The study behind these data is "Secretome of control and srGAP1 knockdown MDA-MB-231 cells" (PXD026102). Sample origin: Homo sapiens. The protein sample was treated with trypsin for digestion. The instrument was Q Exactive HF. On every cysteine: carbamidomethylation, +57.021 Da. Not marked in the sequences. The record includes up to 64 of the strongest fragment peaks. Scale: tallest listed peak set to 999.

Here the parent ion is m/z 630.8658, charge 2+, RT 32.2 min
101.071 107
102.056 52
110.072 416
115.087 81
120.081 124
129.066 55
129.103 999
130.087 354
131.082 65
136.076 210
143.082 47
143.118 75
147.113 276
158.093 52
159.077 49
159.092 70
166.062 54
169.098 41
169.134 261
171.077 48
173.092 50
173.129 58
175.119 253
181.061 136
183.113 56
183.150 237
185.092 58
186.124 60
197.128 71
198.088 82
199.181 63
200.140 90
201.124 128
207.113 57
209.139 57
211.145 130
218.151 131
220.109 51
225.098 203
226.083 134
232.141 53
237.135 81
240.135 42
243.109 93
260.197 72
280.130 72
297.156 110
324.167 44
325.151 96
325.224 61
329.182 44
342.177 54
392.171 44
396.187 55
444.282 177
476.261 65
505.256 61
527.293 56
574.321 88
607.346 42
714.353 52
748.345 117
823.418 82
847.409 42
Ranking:
1. LPVKSEYPSIK, probability 0.99
Chemical formula: C59H97N13O17; Calculated mass: 1259.7125 Da; Precursor mass error: +3.6 ppm; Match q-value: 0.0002; Protein match: NPC intracellular cholesterol transporter 2 (NPC2, P61916); Species: Homo sapiens; Precursor neutral mass: 1259.717 Da
Fragment annotation: 129.103 y1-H2O | 130.087 y1-NH3 | 147.113 y1 | 183.150 a2 | 136.076 imm(Y) | 444.282 y4 | 211.145 b2 | 574.321 y10^2+ | 823.418 y7 | 260.197 y2 | 476.261 y8^2+ | 325.224 int PVK | 102.056 imm(E) | 607.346 y5
Probably co-isolated: QNVAVNELCGR (2+, m/z 630.32): 175.119 y1 | 232.141 y2 | 243.109 b2 | 342.177 b3 | 392.171 y3 | 505.256 y4 | 748.345 y6 | 847.409 y7